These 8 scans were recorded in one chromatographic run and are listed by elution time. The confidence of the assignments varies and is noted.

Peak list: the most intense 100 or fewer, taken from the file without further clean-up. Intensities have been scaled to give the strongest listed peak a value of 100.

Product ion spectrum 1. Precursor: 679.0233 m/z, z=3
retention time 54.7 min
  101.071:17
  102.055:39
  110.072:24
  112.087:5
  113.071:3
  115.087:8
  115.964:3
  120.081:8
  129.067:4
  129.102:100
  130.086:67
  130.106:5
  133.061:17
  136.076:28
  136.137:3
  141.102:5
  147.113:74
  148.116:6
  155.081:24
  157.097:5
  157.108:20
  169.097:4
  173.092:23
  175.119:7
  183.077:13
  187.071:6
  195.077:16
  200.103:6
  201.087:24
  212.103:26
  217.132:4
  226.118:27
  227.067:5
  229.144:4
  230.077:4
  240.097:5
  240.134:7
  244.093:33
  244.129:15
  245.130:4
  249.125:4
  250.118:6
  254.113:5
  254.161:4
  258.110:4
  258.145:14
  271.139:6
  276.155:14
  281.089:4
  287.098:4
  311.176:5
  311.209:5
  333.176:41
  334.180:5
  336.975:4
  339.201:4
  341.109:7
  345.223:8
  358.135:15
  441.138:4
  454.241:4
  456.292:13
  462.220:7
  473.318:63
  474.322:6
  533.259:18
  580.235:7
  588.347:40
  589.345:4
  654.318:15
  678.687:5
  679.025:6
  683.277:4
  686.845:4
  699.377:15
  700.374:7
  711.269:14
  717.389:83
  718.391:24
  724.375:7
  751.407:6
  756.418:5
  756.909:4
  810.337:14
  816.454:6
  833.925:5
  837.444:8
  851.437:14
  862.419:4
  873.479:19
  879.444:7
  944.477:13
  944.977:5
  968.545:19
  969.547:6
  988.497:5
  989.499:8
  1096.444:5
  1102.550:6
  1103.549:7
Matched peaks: 147.113 y1, 276.155 y2, 333.176 y3, 462.220 y4, 533.259 y5, 254.161 b2, 454.241 b4, 654.318 b6, 862.419 b8, 129.102 y1-18, 130.086 y1-17, 258.145 y2-18, 240.097 AEG-18 internal, 258.110 AEG internal, 101.071 imm Q, 102.055 imm E, 110.072 imm H, 112.087 imm R-17, 130.106 y1-18 M+1, 148.116 y1 M+1, 334.180 y3 M+1
Top candidate: RPAEAEAHRIQQIAEGEK picked at isotope +2
Reliability: 0.65
Alternative assignments: RPAEAEAHRIQ(deam)QIAEGEK picked at isotope +1 (prob. 0.20); RPAEAEAHRIQQ(deam)IAEGEK picked at isotope +1 (prob. 0.15)

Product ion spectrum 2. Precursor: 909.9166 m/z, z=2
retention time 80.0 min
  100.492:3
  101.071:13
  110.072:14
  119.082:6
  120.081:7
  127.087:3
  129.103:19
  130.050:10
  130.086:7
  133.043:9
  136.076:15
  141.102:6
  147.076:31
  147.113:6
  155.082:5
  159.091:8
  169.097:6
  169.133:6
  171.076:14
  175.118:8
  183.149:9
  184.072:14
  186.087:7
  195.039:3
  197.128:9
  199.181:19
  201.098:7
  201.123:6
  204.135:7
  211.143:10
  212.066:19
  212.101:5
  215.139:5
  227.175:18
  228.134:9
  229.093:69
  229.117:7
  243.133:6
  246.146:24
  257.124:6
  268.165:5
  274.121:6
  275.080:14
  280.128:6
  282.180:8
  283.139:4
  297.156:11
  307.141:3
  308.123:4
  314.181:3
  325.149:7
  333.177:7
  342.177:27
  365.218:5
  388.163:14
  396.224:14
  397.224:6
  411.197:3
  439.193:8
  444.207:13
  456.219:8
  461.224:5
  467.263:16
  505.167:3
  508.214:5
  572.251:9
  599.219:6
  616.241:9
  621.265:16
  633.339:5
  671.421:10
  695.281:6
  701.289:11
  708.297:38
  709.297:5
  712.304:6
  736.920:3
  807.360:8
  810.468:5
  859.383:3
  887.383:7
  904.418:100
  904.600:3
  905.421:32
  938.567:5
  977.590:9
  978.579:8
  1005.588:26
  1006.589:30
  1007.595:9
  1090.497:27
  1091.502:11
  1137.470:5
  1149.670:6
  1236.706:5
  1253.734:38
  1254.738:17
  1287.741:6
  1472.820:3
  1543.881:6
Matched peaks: 147.113 y1, 333.177 y2, 621.265 y4, 708.297 y5, 807.360 y6, 904.418 y7, 1090.497 y8, 229.093 b2, 342.177 b3, 456.219 b4, 129.103 y1-18, 130.086 y1-17, 444.207 y3-17, 212.066 b2-17, 325.149 b3-17, 439.193 b4-17, 599.219 b5-17, 712.304 b6-17, 201.098 a2, 314.181 a3, 388.163 INC(cam) internal, 397.224 LWP internal, 572.251 PVSC(cam)Q internal, 101.071 imm Q, 133.043 imm C(cam), 159.091 imm W, 709.297 y5 M+1, 905.421 y7 M+1, 1091.502 y8 M+1
Top candidate: NNINC(cam)LWPVSC(cam)QE(cam)K
Reliability: 0.75

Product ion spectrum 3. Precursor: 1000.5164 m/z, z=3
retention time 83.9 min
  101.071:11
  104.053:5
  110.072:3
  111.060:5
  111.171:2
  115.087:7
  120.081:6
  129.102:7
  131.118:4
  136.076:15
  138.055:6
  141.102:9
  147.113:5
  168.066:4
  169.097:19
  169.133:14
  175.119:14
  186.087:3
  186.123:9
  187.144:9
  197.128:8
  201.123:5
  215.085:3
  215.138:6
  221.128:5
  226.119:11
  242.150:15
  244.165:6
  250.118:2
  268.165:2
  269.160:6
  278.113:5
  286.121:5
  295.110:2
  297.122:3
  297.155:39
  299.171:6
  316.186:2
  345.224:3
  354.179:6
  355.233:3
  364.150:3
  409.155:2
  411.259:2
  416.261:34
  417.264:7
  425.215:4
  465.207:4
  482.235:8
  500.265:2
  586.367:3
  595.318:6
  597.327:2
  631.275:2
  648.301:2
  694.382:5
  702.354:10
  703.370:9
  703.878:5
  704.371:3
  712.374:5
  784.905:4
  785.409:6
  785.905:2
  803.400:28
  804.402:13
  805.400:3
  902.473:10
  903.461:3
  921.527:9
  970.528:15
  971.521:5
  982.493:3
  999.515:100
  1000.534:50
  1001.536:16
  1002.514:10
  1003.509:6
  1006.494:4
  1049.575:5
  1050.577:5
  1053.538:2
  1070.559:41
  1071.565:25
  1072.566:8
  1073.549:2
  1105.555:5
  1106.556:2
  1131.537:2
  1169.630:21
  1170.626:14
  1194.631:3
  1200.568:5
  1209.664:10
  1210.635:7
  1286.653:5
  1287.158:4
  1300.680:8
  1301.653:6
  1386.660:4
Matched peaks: 147.113 y1, 694.382 y5, 354.179 b4, 482.235 b5, 425.215 b8^2, 1073.549 b20^2, 129.102 y1-18, 465.207 b5-17, 101.071 a1, 120.081 imm F, 136.076 imm Y
Top candidate: QAGPQRNPGPGDLFIPVC(cam)LQTGEYVRK picked at isotope +2
Reliability: 0.25

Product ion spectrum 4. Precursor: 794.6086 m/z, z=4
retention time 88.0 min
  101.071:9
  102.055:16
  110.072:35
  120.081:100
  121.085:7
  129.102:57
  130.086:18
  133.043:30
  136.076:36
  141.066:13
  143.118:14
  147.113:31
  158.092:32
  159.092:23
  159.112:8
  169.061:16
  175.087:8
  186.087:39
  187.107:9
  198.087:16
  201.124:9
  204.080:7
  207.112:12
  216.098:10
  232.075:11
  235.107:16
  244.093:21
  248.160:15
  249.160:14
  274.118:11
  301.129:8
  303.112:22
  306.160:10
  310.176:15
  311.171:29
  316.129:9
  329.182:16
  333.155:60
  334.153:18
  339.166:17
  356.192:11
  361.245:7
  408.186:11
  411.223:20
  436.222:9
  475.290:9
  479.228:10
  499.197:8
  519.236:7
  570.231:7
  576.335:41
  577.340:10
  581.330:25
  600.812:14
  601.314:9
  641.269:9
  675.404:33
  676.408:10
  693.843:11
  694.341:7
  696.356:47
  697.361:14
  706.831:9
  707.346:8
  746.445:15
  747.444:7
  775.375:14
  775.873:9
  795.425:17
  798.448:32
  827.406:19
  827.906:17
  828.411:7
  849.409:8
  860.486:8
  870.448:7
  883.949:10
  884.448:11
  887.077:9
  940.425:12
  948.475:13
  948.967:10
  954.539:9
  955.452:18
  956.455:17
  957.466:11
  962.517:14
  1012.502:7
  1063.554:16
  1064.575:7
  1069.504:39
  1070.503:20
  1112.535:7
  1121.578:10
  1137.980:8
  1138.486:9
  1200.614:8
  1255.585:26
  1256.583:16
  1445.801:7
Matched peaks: 147.113 y1, 436.222 y4, 707.346 y6, 962.517 y9, 1063.554 y10, 1200.614 y11, 600.812 y11^2, 693.843 y13^2, 775.375 y14^2, 1137.980 y19^2, 244.093 b3, 129.102 y1-18, 130.086 y1-17, 201.124 y2-17, 169.061 b2-18, 339.166 b4-18, 499.197 b5-18, 570.231 b6-18, 641.269 b7-18, 102.055 a1, 216.098 a3, 303.112 C(cam)AA internal, 110.072 imm H, 120.081 imm F, 133.043 imm C(cam), 136.076 imm Y, 121.085 imm F M+1, 601.314 y11^2 M+1, 694.341 y13^2 M+1, 775.873 y14^2 M+1, 1138.486 y19^2 M+1
Top candidate: EGGLC(cam)AALKEEC(cam)C(cam)FYADHTGVVRDSMAK picked at isotope +1
Reliability: 0.90
Matched intensity: 35%

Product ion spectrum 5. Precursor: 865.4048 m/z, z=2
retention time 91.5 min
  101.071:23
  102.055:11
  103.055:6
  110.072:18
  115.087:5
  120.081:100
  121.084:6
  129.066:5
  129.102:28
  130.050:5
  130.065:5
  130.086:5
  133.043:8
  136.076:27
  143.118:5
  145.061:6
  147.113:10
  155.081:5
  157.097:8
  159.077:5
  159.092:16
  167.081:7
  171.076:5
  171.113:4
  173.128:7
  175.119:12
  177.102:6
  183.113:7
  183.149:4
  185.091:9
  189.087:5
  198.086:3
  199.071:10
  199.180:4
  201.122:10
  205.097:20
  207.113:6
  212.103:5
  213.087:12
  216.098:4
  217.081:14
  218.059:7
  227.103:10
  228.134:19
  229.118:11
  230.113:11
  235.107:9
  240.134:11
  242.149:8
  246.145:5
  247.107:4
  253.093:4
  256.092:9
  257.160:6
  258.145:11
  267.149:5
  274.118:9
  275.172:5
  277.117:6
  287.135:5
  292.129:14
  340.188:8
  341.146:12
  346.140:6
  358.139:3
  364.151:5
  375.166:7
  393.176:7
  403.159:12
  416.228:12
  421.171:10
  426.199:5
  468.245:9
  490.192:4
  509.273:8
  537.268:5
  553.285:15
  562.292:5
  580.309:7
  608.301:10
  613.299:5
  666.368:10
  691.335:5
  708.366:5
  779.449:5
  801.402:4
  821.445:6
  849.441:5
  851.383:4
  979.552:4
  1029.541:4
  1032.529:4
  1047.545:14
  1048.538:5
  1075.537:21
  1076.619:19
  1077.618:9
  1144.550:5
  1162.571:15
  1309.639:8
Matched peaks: 147.113 y1, 275.172 y2, 509.273 y4, 580.309 y5, 708.366 y6, 821.445 y7, 1047.545 y9, 1162.571 y10, 1309.639 y11, 205.097 b2, 292.129 b3, 421.171 b4, 129.102 y1-18, 130.086 y1-17, 257.160 y2-18, 258.145 y2-17, 562.292 y5-18, 691.335 y6-17, 1029.541 y9-18, 274.118 b3-18, 403.159 b4-18, 177.102 a2, 393.176 a4, 287.135 QAS internal, 340.188 PEL internal, 346.140 SEF-18 internal, 364.151 SEF internal, 468.245 PELQ internal, 101.071 imm Q, 102.055 imm E, 120.081 imm F, 121.084 imm F M+1
Top candidate: FGSEFS(fo)PELQASFQK
Reliability: 0.90
Matched intensity: 42%; Protein: Hemoglobin fetal subunit beta (P02081)

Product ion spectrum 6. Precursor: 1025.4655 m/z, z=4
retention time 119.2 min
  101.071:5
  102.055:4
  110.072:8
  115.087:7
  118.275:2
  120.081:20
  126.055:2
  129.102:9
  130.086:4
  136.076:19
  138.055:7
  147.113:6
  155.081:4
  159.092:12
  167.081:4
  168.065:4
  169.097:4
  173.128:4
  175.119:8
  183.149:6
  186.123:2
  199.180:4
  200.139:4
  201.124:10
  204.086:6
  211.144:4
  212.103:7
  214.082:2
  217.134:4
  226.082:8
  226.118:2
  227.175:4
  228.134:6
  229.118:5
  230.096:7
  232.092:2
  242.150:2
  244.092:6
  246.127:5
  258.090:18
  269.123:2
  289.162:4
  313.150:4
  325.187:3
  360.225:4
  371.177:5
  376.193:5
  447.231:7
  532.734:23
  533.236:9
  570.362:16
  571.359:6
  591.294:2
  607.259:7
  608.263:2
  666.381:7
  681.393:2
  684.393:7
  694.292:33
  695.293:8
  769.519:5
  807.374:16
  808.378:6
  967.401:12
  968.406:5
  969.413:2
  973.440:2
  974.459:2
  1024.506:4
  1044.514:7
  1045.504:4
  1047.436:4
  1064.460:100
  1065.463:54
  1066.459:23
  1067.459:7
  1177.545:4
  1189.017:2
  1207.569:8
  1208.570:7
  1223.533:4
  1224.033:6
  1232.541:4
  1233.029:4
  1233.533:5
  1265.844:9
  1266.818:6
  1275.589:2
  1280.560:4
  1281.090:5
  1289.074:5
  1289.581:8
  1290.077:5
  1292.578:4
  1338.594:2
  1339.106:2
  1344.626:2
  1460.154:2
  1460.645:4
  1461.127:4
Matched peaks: 175.119 y1, 289.162 y2, 376.193 y3, 447.231 y4, 607.259 y5, 694.292 y6, 807.374 y7, 967.401 y8, 1064.460 y9, 532.734 y9^2, 1177.545 y10, 232.092 b3, 1044.514 b10, 1207.569 b11, 1189.017 b20^2, 1232.541 b21^2, 1289.074 b22^2, 1338.594 b23^2, 1460.154 b25^2, 1047.436 y9-17, 214.082 b3-18, 313.150 b4-18, 1223.533 b21-18^2, 1224.033 b21-17^2, 1280.560 b22-17^2, 173.128 SL-28 internal, 183.149 LP-28 internal, 200.139 NL-28 internal, 201.124 SL internal, 211.144 LP internal, 226.082 EN-18 internal, 228.134 NL internal, 229.118 VE internal, 230.096 PC(cam)-28 internal, 244.092 EN internal, 258.090 PC(cam) internal, 325.187 NLP internal, 360.225 VFL internal, 371.177 LPC(cam) internal, 101.071 imm Q, 102.055 imm E, 110.072 imm H, 120.081 imm F, 136.076 imm Y, 533.236 y9^2 M+1, 608.263 y5 M+1, 695.293 y6 M+1, 808.378 y7 M+1, 968.406 y8 M+1, 969.413 y8 M+2, 1065.463 y9 M+1, 1066.459 y9 M+2, 1067.459 y9 M+3, 1208.570 b11 M+1, 1289.581 b22^2 M+1, 1290.077 b22^2 M+2, 1339.106 b23^2 M+1, 1460.645 b25^2 M+1
Top candidate: SGSVFLTSHQYPFYDC(cam)REAMSLVENLPC(cam)ISC(cam)ASNR picked at isotope +3
Reliability: 0.50
Alternative assignments: SGSVFLTSHQYPFYDC(cam)REAMSLVEN(deam)LPC(cam)ISC(cam)ASNR picked at isotope +2 (prob. 0.45)

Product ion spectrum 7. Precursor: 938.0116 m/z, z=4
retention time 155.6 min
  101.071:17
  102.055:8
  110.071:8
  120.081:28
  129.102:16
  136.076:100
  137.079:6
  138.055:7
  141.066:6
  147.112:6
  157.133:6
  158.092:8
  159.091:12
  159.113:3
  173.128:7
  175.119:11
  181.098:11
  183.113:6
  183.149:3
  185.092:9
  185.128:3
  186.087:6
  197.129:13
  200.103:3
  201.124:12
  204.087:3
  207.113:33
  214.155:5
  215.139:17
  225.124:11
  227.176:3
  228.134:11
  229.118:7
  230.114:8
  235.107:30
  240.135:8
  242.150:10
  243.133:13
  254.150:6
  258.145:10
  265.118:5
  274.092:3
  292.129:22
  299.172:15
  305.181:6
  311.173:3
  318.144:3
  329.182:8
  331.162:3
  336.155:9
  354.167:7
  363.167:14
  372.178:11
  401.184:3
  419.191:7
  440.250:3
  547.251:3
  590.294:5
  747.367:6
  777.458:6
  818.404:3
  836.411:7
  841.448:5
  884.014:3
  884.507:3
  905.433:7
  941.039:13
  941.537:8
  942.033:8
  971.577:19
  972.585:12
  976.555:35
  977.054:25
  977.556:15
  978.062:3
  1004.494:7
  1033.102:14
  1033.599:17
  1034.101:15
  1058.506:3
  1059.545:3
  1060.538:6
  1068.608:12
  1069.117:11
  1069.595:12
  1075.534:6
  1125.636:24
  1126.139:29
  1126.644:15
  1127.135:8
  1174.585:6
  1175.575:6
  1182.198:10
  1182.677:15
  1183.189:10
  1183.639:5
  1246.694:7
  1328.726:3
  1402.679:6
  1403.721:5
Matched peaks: 175.119 y1, 971.577 y8, 777.458 y13^2, 884.014 y15^2, 941.039 y16^2, 976.555 y17^2, 1033.102 y18^2, 1068.608 y19^2, 1125.636 y20^2, 1182.198 y21^2, 235.107 b2, 336.155 b3, 836.411 b8, 158.092 y1-17, 1182.677 y10-17, 318.144 b3-18, 419.191 b4-18, 547.251 b5-18, 747.367 b7-18, 818.404 b8-18, 905.433 b9-18, 1004.494 b10-18, 1075.534 b11-18, 207.113 a2, 157.133 LA-28 internal, 173.128 SL-28 internal, 183.113 SL-18 internal, 185.128 LA internal, 186.087 NA internal, 200.103 QA internal, 201.124 SL internal, 214.155 QI-28 internal, 227.176 LL internal, 228.134 IN internal, 229.118 LD internal, 230.114 TQ internal, 240.135 ASV-18 internal, 242.150 QI internal, 258.145 ASV internal, 265.118 YT internal, 292.129 YQ internal, 299.172 INA internal, 311.173 QSL-18 internal, 329.182 QSL internal, 331.162 TTQ internal, 363.167 AYQ internal, 101.071 imm Q, 136.076 imm Y, 137.079 imm Y M+1, 884.507 y15^2 M+1, 941.537 y16^2 M+1, 942.033 y16^2 M+2, 972.585 y8 M+1, 977.054 y17^2 M+1, 977.556 y17^2 M+2, 978.062 y17^2 M+3, 1033.599 y18^2 M+1, 1034.101 y18^2 M+2, 1069.117 y19^2 M+1, 1126.139 y20^2 M+1, 1126.644 y20^2 M+2, 1127.135 y20^2 M+3
Top candidate: AYTTQSLASVAYQINALANNVLQLLDIQASQLRR picked at isotope +2
Reliability: 0.85
Matched intensity: 72%

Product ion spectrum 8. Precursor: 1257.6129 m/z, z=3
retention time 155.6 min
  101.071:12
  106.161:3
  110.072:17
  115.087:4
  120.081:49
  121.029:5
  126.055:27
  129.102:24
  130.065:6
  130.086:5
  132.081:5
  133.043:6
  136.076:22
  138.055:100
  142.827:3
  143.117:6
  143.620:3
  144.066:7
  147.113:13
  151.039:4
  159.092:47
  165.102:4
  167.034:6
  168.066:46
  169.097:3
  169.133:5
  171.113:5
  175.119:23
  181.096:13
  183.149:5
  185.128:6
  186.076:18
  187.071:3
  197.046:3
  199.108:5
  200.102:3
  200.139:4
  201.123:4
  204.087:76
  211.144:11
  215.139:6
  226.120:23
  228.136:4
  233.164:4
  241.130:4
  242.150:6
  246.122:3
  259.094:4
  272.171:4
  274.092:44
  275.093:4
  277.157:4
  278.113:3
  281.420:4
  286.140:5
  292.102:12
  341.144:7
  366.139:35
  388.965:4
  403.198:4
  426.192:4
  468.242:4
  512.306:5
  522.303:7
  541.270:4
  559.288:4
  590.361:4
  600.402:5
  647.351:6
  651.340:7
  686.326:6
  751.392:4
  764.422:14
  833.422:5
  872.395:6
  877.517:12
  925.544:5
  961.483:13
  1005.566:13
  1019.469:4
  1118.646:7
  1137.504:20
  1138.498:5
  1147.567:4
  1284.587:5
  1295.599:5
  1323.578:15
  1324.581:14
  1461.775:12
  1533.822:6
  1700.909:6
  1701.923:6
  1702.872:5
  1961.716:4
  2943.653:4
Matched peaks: 175.119 y1, 522.303 y4, 651.340 y5, 764.422 y6, 877.517 y7, 1005.566 y8, 1118.646 y9, 1461.775 y12, 647.351 b5, 833.422 b6, 961.483 b7, 1147.567 b9, 1284.587 b10, 686.326 b11^2, 1019.469 b17^2, 241.130 b2-17, 872.395 b15-18^2, 101.071 imm Q, 110.072 imm H, 120.081 imm F, 136.076 imm Y, 159.092 imm W
Top candidate: TREFLWQEGHSAFATFEEAADEVLQILELYAR picked at isotope +1
Reliability: 0.90
Matched intensity: 28%; Protein: Bifunctional glutamate/proline--tRNA ligase (Eprs1, Q8CGC7)

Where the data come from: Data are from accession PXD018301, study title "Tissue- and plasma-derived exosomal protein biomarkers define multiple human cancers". The study's record names Homo sapiens and Mus musculus. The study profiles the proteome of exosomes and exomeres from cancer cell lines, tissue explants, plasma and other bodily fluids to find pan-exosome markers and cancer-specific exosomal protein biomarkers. Sample details: strain: Pan02 (pancreatic cancer cell line); material: exosomes from cell culture supernatant; extract: sequential ultracentrifugation, tryptic digest. Proteolysis: trypsin. Fragmentation technique: HCD.